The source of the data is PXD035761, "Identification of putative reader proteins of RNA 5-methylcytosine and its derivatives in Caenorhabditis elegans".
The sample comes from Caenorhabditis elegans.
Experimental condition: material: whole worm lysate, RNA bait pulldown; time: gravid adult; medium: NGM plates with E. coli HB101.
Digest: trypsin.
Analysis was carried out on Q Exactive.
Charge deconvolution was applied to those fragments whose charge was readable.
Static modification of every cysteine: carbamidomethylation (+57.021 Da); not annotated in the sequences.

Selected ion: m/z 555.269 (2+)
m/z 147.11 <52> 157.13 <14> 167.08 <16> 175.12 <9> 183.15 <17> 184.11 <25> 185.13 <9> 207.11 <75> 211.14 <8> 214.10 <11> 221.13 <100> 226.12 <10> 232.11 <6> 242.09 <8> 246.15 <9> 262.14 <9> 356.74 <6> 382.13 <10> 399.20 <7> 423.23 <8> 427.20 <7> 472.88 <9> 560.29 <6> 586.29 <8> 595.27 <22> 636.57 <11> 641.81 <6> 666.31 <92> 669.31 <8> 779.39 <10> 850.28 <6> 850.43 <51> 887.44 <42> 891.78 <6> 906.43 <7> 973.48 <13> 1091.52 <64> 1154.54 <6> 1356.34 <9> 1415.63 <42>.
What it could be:
- QMAIAGDFEK | very strong
Matched intensity: 32%
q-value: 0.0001
From protein: Aspartate--tRNA ligase, cytoplasmic (dars-1, Q03577)
Species: Caenorhabditis elegans
Neutral mass: 1108.523 Da
Order not shown by the fragments: Q1-M2, G6-D7, F8-E9
Annotated peaks:
147.11 y1+
232.11 a2+
242.09 b2-H2O+
423.23 y3+
427.20 b4-NH3+
595.27 y5+
666.31 y6+
669.31 b7-H2O+
779.39 y7+
850.43 y8+